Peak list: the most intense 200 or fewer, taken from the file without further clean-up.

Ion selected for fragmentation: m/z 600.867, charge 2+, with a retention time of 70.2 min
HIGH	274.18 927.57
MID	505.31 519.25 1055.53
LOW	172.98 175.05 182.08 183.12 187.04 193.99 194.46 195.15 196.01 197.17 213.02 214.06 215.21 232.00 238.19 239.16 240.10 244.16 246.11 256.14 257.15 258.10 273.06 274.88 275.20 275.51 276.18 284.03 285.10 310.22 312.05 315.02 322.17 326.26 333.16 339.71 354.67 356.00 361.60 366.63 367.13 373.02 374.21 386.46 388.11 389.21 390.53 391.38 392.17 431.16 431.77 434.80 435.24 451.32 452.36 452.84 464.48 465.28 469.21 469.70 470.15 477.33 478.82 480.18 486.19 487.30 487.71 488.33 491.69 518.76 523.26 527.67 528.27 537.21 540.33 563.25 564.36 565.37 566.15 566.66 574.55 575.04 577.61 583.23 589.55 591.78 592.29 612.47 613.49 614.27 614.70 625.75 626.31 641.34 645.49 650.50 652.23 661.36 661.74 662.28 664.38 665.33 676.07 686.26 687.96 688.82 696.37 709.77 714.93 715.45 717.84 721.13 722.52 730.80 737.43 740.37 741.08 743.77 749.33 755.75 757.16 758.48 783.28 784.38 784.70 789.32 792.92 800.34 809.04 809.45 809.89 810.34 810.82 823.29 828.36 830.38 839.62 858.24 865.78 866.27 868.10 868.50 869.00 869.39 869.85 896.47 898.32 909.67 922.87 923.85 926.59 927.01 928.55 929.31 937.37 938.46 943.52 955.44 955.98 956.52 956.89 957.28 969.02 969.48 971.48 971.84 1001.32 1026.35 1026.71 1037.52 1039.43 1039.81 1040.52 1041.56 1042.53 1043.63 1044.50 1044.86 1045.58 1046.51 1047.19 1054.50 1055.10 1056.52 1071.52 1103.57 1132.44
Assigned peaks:
927.57 b6
274.18 y2
505.31 b2
715.45 b4
809.45 y7
928.55 b6 isotope
696.37 y6
469.21 y4-NH3
392.17 b1
591.78 precursor-H2O^2+
175.05 y1
ID: [TMTpro]-SIPIPDVR, probability 98%
Chemical formula: C48[13C]7H94N12[15N]2O15
Monoisotopic mass: 1199.7199 Da
Explained intensity: 46%
Measured neutral mass: 1199.719 Da
Residues whose order the peaks leave open: P3-I4, P5-D6

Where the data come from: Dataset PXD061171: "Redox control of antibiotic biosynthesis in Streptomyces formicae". In terms of species, the sample is from Streptomyces formicae. Sample conditions: material: whole-cell biomass; medium: SFM agar; time: 5 days growth. Enzymatic digestion was performed using trypsin. Instrument and fragmentation method: Orbitrap Eclipse, CID. Expect fragment mass errors of up to 0.5 m/z.